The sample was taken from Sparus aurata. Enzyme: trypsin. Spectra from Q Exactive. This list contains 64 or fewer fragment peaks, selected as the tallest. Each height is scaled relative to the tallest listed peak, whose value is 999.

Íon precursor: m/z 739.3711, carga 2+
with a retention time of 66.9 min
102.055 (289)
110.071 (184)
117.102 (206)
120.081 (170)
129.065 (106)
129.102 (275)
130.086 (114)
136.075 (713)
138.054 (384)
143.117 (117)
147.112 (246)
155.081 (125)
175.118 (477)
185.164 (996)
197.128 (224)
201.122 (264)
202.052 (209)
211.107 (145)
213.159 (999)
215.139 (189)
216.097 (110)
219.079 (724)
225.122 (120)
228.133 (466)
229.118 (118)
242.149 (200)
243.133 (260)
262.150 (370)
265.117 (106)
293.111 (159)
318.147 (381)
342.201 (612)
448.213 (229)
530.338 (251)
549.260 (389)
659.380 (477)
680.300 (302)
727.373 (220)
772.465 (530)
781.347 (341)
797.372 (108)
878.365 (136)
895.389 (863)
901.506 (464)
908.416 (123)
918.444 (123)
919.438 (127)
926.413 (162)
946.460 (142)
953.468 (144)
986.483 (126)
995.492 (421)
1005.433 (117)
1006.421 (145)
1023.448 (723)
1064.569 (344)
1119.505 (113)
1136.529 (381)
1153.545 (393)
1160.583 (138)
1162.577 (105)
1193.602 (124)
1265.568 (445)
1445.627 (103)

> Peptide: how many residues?
It has 13 residues.

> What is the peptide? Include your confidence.
#1 VLELQNTMTGESR: near certain, 99%

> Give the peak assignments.
102.06 is imm E | 175.12 is y1 | 185.16 is a2 | 213.16 is b2 | 215.14 is internal LE-28 | 216.10 is internal NT | 225.12 is internal LE-18 | 242.15 is internal LQ | 243.13 is internal LE | 262.15 is y2 | 342.20 is b3 | 448.21 is y4 | 549.26 is y5 | 680.30 is y6 | 781.35 is y7 | 878.37 is y8-17 | 895.39 is y8 | 1005.43 is y9-18 | 1006.42 is y9-17 | 1023.45 is y9 | 1119.51 is y10-17 | 1136.53 is y10 | 1265.57 is y11
Likely also present: VQVERDPEAEYEIENLKR, charge 3, m/z 739.71; its peaks: 228.13 is b2 | 530.34 is y4 | 659.38 is y5 | 727.37 is b6 | 772.47 is y6 | 901.51 is y7 | 953.47 is b8 | 1064.57 is y8 | 1153.55 is b10